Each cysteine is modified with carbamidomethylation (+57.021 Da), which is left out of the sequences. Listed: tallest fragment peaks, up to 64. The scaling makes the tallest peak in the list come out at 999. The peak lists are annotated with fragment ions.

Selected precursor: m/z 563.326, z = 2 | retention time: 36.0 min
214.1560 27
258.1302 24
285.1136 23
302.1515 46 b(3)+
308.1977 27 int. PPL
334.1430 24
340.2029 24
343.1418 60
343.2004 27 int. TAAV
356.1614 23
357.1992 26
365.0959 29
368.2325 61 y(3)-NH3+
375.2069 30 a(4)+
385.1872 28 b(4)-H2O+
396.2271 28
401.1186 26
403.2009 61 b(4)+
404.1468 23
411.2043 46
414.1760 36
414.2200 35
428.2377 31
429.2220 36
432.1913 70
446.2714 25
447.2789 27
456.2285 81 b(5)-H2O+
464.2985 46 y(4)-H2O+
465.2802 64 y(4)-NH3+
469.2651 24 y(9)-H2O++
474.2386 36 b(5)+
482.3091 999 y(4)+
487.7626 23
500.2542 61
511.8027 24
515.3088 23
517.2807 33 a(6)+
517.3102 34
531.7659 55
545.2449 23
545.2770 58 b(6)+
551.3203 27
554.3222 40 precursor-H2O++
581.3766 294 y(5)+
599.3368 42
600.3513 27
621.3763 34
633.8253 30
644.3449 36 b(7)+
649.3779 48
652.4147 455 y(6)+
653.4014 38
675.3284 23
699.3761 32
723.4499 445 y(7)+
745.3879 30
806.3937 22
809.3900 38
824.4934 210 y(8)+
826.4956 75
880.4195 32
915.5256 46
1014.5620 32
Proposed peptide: LGMTAAVPPLR
Match confidence: very strong, 99%
Formula: C50H88N14O13S; Monoisotopic mass: 1124.6376 Da; Bond coverage: 5 of 10; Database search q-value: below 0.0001; Order not fixed by the main ion series: L1-M3, P8-R11

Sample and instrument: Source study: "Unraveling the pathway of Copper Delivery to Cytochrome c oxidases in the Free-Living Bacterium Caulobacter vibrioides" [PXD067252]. Species sampled: Caulobacter vibrioides NA1000. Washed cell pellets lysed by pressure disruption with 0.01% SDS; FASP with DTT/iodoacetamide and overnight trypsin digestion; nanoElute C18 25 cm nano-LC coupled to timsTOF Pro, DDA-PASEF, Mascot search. The sample: strain: NA1000; material: whole cells. The protease used was trypsin. Run on timsTOF Pro.